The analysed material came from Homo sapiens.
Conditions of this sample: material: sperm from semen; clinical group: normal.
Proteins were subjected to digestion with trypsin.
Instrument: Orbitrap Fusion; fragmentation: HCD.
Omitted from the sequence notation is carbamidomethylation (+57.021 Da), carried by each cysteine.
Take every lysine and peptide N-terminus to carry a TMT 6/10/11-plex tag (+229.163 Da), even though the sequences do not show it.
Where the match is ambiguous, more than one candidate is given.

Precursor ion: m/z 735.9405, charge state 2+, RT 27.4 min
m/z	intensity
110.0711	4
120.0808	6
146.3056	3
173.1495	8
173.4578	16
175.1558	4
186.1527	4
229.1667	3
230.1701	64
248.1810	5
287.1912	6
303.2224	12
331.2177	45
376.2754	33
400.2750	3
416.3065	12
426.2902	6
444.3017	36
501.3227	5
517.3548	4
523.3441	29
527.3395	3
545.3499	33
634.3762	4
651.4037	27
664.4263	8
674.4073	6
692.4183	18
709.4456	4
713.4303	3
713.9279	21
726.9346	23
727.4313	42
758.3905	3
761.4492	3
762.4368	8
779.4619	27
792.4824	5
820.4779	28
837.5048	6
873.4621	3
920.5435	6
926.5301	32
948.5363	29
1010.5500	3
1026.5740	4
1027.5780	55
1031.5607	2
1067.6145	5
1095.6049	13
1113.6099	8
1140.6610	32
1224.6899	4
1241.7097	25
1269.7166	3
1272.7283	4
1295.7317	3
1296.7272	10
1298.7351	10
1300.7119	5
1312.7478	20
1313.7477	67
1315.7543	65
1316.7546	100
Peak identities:
ion	m/z
y1	376.2754
y2	523.3441
y3	651.4037
y4	779.4619
y5	926.5301
y6	1027.5780
y7	1140.6610
b1	331.2177
b2	444.3017
b3	545.3499
b4	692.4183
b5	820.4779
b6	948.5363
b7	1095.6049
y3-NH3	634.3762
y4-H2O	761.4492
y4-NH3	762.4368
y6-NH3	1010.5500
b2-H2O	426.2902
b3-H2O	527.3395
b4-H2O	674.4073
a1	303.2224
a2	416.3065
a3	517.3548
a4	664.4263
a5	792.4824
a6	920.5435
a7	1067.6145
precursor-H2O(2+)	726.9346
precursor-NH3(2+)	727.4313
imm. F	120.0808
cleaved tag	230.1701
Shortlist: {"TITFQQFK": "99%"}
Mods: only the fixed ones | Precursor mass error: +1.1 ppm | Intensity explained: 60% | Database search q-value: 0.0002 | From protein: Tubulin polymerization-promoting protein family member 2 (TPPP2, P59282) | Residues: 64-71 | Measured neutral mass: 1469.866 Da